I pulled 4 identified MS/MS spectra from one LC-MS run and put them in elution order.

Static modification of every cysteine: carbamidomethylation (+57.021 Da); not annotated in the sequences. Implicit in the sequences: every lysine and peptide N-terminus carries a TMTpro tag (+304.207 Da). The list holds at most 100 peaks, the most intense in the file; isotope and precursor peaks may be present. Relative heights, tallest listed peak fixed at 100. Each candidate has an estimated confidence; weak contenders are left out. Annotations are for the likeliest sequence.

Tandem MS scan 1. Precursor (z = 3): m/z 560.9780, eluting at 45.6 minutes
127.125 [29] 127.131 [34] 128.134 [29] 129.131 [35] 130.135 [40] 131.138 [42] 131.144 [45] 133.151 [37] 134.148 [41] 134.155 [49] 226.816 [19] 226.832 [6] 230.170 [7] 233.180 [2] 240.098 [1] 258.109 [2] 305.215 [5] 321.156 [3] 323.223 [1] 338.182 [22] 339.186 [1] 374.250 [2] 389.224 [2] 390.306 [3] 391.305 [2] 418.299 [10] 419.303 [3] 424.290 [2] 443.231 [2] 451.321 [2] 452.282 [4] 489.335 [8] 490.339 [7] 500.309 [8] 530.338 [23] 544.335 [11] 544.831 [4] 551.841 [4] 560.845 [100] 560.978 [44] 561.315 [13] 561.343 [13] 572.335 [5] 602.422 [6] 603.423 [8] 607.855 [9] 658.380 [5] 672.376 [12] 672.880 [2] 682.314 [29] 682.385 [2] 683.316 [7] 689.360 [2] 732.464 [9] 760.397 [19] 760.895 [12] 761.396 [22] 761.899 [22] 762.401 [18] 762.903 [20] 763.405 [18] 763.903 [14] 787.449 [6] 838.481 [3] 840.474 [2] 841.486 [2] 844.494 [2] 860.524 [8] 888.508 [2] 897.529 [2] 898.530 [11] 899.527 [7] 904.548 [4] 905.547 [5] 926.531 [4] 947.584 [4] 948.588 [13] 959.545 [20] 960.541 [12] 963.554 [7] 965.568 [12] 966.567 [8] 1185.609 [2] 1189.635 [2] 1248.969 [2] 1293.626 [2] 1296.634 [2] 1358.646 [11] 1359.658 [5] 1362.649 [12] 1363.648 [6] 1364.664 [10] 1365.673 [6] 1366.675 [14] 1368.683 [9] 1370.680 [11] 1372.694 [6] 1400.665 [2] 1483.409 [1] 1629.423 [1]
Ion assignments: y2 = 338.182 | y6 = 682.314 | b1 = 452.282 | b3++ = 500.309 | b5++ = 572.335 | b6++ = 607.855 | b7++ = 672.376 | y2-NH3 = 321.156 | a1 = 424.290 | prec+++ = 560.978 | cleaved tag = 305.215 | tag reporter = 127.125 | tag reporter = 127.131 | tag reporter = 128.134 | tag reporter = 129.131 | tag reporter = 130.135 | tag reporter = 131.138 | tag reporter = 131.144 | tag reporter = 133.151 | tag reporter = 134.148 | tag reporter = 134.155 | y2 M+1 = 339.186 | prec+++ M+1 = 561.315 | b7++ M+1 = 672.880 | y6 M+1 = 683.316
Candidate peptides: {"FKDSGAEYR": "strong, 95%"}
Elemental formula: C63[13C]14H119N15[15N]4O22
Precursor error: -0.4 ppm
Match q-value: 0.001
Neutral mass: 1679.912 Da

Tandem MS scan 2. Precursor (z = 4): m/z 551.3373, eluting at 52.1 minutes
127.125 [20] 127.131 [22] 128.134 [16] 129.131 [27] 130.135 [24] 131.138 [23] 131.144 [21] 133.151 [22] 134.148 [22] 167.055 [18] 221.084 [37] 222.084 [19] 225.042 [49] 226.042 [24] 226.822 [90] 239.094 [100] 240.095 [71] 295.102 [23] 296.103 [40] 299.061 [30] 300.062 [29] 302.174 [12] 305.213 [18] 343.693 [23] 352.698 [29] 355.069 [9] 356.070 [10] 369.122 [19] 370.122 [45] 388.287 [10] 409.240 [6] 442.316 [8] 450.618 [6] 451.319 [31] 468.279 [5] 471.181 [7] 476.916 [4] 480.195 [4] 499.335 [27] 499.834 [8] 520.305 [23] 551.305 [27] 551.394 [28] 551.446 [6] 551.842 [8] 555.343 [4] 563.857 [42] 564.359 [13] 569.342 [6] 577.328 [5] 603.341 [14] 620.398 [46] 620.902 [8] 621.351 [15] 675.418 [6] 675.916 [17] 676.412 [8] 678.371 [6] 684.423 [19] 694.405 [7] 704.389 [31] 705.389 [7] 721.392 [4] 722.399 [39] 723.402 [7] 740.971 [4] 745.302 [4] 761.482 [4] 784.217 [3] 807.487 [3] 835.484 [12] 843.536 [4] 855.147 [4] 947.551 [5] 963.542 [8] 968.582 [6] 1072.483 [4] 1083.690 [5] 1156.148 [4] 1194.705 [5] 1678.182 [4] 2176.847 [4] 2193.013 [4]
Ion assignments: y1 = 451.319 | y2++ = 442.316 | y3++ = 499.335 | y4++ = 563.857 | y5++ = 620.398 | y6++ = 684.423 | y7++ = 740.971 | b2 = 520.305 | b3 = 621.351 | b4 = 722.399 | b5 = 835.484 | b6 = 963.542 | y4-NH3++ = 555.343 | y6-H2O++ = 675.418 | y6-NH3++ = 675.916 | b3-H2O = 603.341 | b4-H2O = 704.389 | a4 = 694.405 | a5 = 807.487 | cleaved tag = 305.213 | tag reporter = 127.125 | tag reporter = 127.131 | tag reporter = 128.134 | tag reporter = 129.131 | tag reporter = 130.135 | tag reporter = 131.138 | tag reporter = 131.144 | tag reporter = 133.151 | tag reporter = 134.148 | y3++ M+1 = 499.834 | y4++ M+1 = 564.359 | y5++ M+1 = 620.902 | y6-NH3++ M+1 = 676.412 | b4-H2O M+1 = 705.389 | b4 M+1 = 723.402
Candidate peptides: {"SQTTIQIENKK": "very strong, 99%"}
Elemental formula: C78[13C]21H171N19[15N]6O29
Precursor error: -0.0 ppm
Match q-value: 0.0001
Neutral mass: 2201.320 Da

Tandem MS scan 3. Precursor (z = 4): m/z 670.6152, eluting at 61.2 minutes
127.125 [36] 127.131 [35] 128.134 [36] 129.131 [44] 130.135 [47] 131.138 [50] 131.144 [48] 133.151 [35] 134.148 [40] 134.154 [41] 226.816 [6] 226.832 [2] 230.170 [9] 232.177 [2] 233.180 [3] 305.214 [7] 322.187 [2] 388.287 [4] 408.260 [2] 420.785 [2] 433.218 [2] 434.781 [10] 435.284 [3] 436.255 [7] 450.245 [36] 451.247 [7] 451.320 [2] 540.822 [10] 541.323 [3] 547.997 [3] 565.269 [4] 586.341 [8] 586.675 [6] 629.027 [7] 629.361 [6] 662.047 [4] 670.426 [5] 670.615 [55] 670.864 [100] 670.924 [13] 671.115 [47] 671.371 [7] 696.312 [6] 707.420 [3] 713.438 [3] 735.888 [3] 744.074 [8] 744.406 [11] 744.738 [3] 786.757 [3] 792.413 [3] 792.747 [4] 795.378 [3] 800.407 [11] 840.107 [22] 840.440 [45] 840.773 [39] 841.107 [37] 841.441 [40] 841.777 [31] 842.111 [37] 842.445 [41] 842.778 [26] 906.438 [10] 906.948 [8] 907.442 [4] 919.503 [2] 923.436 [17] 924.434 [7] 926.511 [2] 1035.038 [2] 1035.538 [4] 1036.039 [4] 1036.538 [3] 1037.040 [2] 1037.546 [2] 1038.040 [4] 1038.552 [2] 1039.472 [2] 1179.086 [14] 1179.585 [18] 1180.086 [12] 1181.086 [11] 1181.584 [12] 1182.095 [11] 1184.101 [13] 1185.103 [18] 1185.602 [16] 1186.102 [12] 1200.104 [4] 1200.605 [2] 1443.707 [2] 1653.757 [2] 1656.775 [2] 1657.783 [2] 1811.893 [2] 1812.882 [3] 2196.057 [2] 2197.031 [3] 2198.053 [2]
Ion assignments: y2 = 322.187 | y3 = 450.245 | y4 = 565.269 | y5 = 696.312 | y6 = 795.378 | y7 = 923.436 | y9++ = 735.888 | y10++ = 800.407 | y12 = 1811.893 | y12++ = 906.438 | b1 = 436.255 | b2++ = 434.781 | b4++ = 540.822 | b6+++ = 547.997 | b7+++ = 586.341 | b8+++ = 629.027 | b9+++ = 662.047 | b11+++ = 744.074 | b12+++ = 786.757 | y3-NH3 = 433.218 | a1 = 408.260 | prec++++ = 670.615 | cleaved tag = 305.214 | tag reporter = 127.125 | tag reporter = 127.131 | tag reporter = 128.134 | tag reporter = 129.131 | tag reporter = 130.135 | tag reporter = 131.138 | tag reporter = 131.144 | tag reporter = 133.151 | tag reporter = 134.148 | tag reporter = 134.154 | b2++ M+1 = 435.284 | y3 M+1 = 451.247 | b4++ M+1 = 541.323 | b7+++ M+1 = 586.675 | b8+++ M+1 = 629.361 | prec++++ M+1 = 670.864 | prec++++ M+2 = 671.115 | prec++++ M+3 = 671.371 | b11+++ M+1 = 744.406 | b11+++ M+2 = 744.738 | y12++ M+1 = 906.948 | y12++ M+2 = 907.442 | y7 M+1 = 924.434 | y12 M+1 = 1812.882
Candidate peptides: {"MKPDEKDQVMDQFR": "very strong, 99%"}
Elemental formula: C98[13C]21H194N24[15N]6O34S2
Precursor error: -0.9 ppm
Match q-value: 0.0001
Neutral mass: 2678.432 Da

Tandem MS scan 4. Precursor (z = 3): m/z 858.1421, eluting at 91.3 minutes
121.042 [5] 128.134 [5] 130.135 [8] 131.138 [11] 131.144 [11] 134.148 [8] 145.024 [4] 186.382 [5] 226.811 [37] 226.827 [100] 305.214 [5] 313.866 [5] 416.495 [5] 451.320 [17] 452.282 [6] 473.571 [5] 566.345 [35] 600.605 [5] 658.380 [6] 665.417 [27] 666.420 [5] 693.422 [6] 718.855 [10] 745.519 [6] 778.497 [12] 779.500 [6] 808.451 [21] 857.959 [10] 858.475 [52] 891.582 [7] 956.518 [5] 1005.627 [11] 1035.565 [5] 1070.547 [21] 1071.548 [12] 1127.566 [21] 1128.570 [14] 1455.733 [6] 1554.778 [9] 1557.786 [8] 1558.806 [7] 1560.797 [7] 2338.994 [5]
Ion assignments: y1 = 451.320 | y2 = 566.345 | y3 = 665.417 | y4 = 778.497 | y5 = 891.582 | y7 = 1005.627 | b1 = 452.282 | b3 = 693.422 | b4 = 808.451 | b6 = 1070.547 | b7 = 1127.566 | cleaved tag = 305.214 | tag reporter = 128.134 | tag reporter = 130.135 | tag reporter = 131.138 | tag reporter = 131.144 | tag reporter = 134.148 | y3 M+1 = 666.420 | y4 M+1 = 779.500 | b6 M+1 = 1071.548 | b7 M+1 = 1128.570
Candidate peptides: {"FQLDFDGPTEIGGLLVDK": "very strong, 99%"}
Elemental formula: C106[13C]14H188N22[15N]4O35
Precursor error: -1.4 ppm
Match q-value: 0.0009
Neutral mass: 2571.404 Da

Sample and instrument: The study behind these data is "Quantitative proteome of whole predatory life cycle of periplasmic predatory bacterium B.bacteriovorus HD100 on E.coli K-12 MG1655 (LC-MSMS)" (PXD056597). The sample was prepared from Bdellovibrio bacteriovorus HD100. Recorded for this sample: strain: HD100 and K-12 MG1655; material: cell pellet; genotype: wild type; medium: Ca/HEPES buffer. The digest was prepared with trypsin. Spectrometer: Orbitrap Fusion Lumos.